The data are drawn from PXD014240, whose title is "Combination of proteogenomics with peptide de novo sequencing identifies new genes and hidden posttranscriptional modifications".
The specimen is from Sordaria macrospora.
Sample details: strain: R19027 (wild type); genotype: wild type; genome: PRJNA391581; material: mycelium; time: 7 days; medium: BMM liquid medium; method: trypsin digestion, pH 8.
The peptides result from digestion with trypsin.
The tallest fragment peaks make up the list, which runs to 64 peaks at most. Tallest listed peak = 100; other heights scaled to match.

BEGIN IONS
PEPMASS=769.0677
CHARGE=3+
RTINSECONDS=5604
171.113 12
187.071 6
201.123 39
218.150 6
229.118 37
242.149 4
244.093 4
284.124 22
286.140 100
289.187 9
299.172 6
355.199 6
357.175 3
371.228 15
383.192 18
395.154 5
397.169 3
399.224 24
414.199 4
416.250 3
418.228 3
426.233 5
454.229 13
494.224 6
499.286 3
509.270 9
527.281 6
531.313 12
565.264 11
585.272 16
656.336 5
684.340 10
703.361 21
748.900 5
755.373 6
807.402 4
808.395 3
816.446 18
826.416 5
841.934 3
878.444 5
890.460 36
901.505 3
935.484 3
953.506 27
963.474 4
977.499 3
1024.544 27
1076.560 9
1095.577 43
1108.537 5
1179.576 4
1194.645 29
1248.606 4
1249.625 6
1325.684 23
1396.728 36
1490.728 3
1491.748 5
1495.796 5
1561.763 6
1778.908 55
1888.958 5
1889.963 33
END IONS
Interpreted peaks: {"LG internal": 171.113, "GE internal": 187.071, "a_2": 201.123, "y_2": 218.150, "b_2": 229.118, "LQ internal": 242.149, "PGE internal": 284.124, "b_3": 286.140, "y_3": 289.187, "GLQ internal": 299.172, "GEVA internal": 357.175, "a_4": 371.228, "PGEV internal": 383.192, "b_4": 399.224, "y_4": 418.228, "PGEVA internal": 454.229, "a_5": 499.286, "b_5-18": 509.270, "b_5": 527.281, "y_5": 531.313, "PGEVAM internal": 585.272, "y_7": 703.361, "y_8": 816.446, "y_9": 953.506, "b_10-17": 963.474, "y_10": 1024.544, "y_11": 1095.577, "y_12": 1194.645, "y_13": 1325.684, "y_14": 1396.728, "y_15": 1495.796, "y_18": 1778.908, "y_19-18": 1888.958}
Interpretation: DLGLQPGEVAMVAAHLGDLEAAK
Estimated probability: 99%
Mods: none | Precursor error: +1.3 ppm | Matched intensity: 76% | Bond coverage: 17 of 22 | Residues the ladder does not order: D1-L2, P6-E8, G17-D18, A22-K23